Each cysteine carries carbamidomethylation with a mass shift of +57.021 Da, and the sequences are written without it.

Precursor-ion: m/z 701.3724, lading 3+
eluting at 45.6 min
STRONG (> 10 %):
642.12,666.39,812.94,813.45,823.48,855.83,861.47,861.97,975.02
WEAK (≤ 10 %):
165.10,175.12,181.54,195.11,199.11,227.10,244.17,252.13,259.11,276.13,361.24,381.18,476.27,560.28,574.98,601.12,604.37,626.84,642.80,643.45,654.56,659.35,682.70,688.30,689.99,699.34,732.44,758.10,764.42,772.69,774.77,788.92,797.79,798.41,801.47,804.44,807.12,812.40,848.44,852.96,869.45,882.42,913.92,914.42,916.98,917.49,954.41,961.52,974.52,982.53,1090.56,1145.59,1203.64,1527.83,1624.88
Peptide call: GPPEPPPVQLELEDKDTLK
Match confidence: 99%
Elemental formula: C94H152N22O32
Precursor mass error: +0.5 ppm
Explained intensity: 56%
Backbone bonds with an ion: 12 of 18
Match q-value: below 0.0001
Source protein: Probable ATP-dependent RNA helicase DHX37 (DHX37, Q8IY37)
Species: Homo sapiens
Precursor neutral mass: 2101.095 Da
Residues whose order the peaks leave open: G1-P2, P7-Q9, E13-D14, T17-K19
Ions assigned: 252.13 [b3] | 361.24 [y3] | 381.18 [b4] | 476.27 [y4] | 604.37 [y5] | 764.42 [y13^2+] | 804.44 [y14-17^2+] | 812.94 [y14^2+] | 813.45 [y14^2+ M+1] | 848.44 [y7] | 861.47 [y15^2+] | 861.97 [y15^2+ M+1] | 916.98 [y16-18^2+] | 917.49 [y16-17^2+] | 961.52 [y8] | 974.52 [y17^2+] | 975.02 [y17^2+ M+1] | 1090.56 [y9] | 1203.64 [y10] | 1527.83 [y13] | 1624.88 [y14]

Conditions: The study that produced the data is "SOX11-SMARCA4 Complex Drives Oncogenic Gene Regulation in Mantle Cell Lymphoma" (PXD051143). The analysed material came from Homo sapiens. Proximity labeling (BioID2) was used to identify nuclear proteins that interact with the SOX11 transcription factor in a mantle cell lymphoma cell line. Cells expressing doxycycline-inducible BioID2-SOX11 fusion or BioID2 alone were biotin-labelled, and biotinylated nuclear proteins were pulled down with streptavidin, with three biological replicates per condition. The sample: strain: JVM2; material: nuclear protein extract; genotype: BioID2-SOX11 fusion; treatment: doxycycline 0.1 ug/mL and biotin 50 uM; time: 24 h; extract: streptavidin pull-down of biotinylated proteins. The digest was prepared with trypsin. Setup: Orbitrap Fusion Lumos, HCD.